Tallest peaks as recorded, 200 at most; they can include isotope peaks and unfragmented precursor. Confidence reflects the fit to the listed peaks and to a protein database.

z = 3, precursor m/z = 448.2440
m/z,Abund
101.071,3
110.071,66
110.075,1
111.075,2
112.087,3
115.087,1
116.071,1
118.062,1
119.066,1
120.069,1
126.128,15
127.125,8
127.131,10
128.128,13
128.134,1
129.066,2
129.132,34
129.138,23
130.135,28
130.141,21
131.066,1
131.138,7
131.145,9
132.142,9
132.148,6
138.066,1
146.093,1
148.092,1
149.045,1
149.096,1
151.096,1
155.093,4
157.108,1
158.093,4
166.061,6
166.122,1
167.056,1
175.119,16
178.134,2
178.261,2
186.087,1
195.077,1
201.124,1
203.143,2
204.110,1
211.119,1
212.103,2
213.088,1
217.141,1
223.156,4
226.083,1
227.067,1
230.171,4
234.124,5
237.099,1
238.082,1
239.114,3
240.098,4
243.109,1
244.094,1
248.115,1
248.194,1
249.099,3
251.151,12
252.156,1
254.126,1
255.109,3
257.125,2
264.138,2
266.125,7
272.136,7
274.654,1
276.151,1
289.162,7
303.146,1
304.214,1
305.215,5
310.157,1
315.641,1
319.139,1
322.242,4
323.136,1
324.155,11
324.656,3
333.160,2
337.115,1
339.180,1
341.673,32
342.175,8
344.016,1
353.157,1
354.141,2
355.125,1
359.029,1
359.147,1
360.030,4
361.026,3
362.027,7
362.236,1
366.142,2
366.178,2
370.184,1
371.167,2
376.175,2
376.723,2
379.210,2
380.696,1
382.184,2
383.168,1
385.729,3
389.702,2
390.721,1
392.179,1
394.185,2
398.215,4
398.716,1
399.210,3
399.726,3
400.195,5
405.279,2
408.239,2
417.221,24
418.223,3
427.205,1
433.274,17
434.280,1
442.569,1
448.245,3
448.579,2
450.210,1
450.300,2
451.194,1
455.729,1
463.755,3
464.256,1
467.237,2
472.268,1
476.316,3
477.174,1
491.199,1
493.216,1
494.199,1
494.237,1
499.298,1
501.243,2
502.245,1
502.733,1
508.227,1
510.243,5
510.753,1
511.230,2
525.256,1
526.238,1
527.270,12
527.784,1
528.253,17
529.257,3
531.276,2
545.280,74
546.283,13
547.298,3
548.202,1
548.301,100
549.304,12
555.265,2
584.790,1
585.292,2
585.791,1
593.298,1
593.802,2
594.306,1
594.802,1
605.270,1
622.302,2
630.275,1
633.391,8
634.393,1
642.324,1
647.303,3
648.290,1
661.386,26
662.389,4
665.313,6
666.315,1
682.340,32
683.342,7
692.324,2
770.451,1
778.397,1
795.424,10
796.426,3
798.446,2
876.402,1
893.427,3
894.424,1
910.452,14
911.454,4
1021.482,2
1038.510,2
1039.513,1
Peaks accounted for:
imm. Q 101.071
imm. H 110.071
imm. H isotope 111.075
imm. R-NH3 112.087
reporter 126.128
reporter 127.125
reporter 127.131
reporter 128.128
reporter 128.134
reporter 129.132
reporter 129.138
reporter 130.135
reporter 130.141
reporter 131.138
reporter 131.145
reporter 132.142
reporter 132.148
y1-H2O 157.108
y1-NH3 158.093
y1 175.119
int LH-CO 223.156
int QN 243.109
int LH 251.151
int LH isotope 252.156
int QQ 257.125
int HQ 266.125
y2-NH3 272.136
y2 289.162
tag ion 305.215
y5-NH3++ 333.160
y5++ 341.673
y5++ isotope 342.175
int DLH 366.178
int QQN 371.167
int LHQ 379.210
y6-NH3++ 389.702
b4-H2O++ 390.721
int HQQ 394.185
y6++ 398.215
y6++ isotope 398.716
y3-H2O 399.210
b4++ 399.726
y3-NH3 400.195
a1 405.279
y3 417.221
y3 isotope 418.223
b1 433.274
b1 isotope 434.280
prec-NH3+++ 442.569
prec+++ 448.245
prec+++ isotope 448.579
y7++ 455.729
b5++ 463.755
b5++ isotope 464.256
int DLHQ 494.237
int HQQN 508.227
y4-H2O 527.270
b6++ 527.784
y4-NH3 528.253
y4-NH3 isotope 529.257
b2-NH3 531.276
y4 545.280
y4 isotope 546.283
b2 548.301
b2 isotope 549.304
a3 633.391
a3 isotope 634.393
b3 661.386
b3 isotope 662.389
y5-NH3 665.313
y5-NH3 isotope 666.315
y5 682.340
y5 isotope 683.342
a4 770.451
y6-NH3 778.397
y6 795.424
y6 isotope 796.426
b4 798.446
y7-NH3 893.427
y7-NH3 isotope 894.424
y7 910.452
y7 isotope 911.454
Proposed sequence: [+304.2071]-QDLHQQNR - almost certain, 99%
Mods: a TMTpro tag on the N-terminus; Molecular formula: C49[13C]7H92N18[15N]2O18; Monoisotopic mass: 1341.7074 Da; Explained intensity: 80%; Bond coverage: 7 of 7; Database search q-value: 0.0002; Order taken from the database: none

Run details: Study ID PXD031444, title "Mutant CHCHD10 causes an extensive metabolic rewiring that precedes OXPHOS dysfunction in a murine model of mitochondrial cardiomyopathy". This one is from Mus musculus. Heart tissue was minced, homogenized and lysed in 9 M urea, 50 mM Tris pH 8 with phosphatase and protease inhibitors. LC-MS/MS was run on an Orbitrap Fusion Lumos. Sample details: material: heart. Proteins were subjected to digestion with trypsin. Acquisition: HCD on Orbitrap Fusion Lumos.